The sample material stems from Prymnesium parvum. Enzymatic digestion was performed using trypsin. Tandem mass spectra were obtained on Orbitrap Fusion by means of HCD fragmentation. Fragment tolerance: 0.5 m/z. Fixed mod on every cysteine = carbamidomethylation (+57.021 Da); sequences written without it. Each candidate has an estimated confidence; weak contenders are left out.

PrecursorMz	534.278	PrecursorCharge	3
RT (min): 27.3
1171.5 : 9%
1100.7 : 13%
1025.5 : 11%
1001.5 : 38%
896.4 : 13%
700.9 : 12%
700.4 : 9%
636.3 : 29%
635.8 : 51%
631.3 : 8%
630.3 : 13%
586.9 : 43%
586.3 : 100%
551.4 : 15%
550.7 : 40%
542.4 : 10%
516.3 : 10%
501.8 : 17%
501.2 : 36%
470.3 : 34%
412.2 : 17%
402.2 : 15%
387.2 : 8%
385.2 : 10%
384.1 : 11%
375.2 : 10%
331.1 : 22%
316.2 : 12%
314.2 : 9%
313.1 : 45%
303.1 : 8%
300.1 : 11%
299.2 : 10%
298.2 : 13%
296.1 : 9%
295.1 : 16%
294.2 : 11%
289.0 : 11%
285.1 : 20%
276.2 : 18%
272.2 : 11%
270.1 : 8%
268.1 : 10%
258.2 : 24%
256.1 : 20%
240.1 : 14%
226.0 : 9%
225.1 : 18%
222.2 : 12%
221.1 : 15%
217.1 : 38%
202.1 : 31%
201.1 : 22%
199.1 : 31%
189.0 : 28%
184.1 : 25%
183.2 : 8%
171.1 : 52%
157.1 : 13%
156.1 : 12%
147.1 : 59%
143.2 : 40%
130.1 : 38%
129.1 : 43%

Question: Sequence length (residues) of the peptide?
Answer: Number of residues: 16.

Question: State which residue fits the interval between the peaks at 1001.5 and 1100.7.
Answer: A residue mass of 99.1, that of valine (V), matches the observed gap of 99.2.

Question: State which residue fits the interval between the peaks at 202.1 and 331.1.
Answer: Gap: 129.0 | Match: glutamate (E) | Residue mass: 129.0

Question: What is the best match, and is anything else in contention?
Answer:
#1 GGSEVAVTNRPGTVEK, almost certain

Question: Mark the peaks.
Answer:
- y(1)-H2O, 129.1
- y(1), 147.1
- b(3)-H2O, 184.1
- b(3), 202.1
- y(2)-H2O, 258.2
- y(2), 276.2
- a(4), 303.1
- b(4)-H2O, 313.1
- b(4), 331.1
- y(3), 375.2
- a(5), 402.2
- b(5)-H2O, 412.2
- y(9)(2+), 501.8
- y(5)-NH3, 516.3
- y(10)(2+), 550.7
- y(11)(2+), 586.3
- y(6), 630.3
- y(12)(2+), 635.8
- y(13)(2+), 700.9
- y(9), 1001.5
- y(10), 1100.7
- y(11), 1171.5

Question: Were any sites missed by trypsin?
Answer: None present.